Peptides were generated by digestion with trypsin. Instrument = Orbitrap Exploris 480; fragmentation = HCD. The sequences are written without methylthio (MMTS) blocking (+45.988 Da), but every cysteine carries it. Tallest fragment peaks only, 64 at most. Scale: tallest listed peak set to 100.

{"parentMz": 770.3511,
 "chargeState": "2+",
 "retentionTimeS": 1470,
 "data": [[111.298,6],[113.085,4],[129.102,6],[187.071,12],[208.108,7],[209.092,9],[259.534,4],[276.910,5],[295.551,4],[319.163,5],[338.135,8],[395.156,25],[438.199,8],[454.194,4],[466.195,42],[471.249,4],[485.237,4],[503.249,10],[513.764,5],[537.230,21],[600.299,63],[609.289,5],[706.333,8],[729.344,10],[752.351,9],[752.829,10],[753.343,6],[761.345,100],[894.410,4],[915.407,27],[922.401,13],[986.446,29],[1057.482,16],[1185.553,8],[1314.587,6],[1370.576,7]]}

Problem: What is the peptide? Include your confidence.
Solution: QPEGAAAGEEPPSGDK (prob. 99%)

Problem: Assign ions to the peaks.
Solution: y1-H2O at 129.102, int(EG) at 187.071, b2-H2O at 208.108, b2-NH3 at 209.092, y3 at 319.163, b3-NH3 at 338.135, b4-NH3 at 395.156, int(PPSGD) at 454.194, b5-NH3 at 466.195, y5-H2O at 485.237, y5 at 503.249, b6-NH3 at 537.230, y6 at 600.299, y15^2 at 706.333, y7 at 729.344, p-H2O^2 at 761.345, y9 at 915.407, b10-H2O at 922.401, y10 at 986.446, y11 at 1057.482, y13 at 1185.553, y14 at 1314.587

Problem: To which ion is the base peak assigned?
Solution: m/z 761.345 is p-H2O^2: the whole peptide after loss of water.

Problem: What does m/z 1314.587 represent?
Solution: m/z 1314.587, ion y14, the last 14 residues (EGAAAGEEPPSGDK), charge 1+.

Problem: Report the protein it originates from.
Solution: Synapse-associated protein 1 (Syap1, A6K2N4), residues 13 to 28.

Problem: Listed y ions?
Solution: y3, y5, y6, y7, y9, y10, y11, y13, y14 and y15.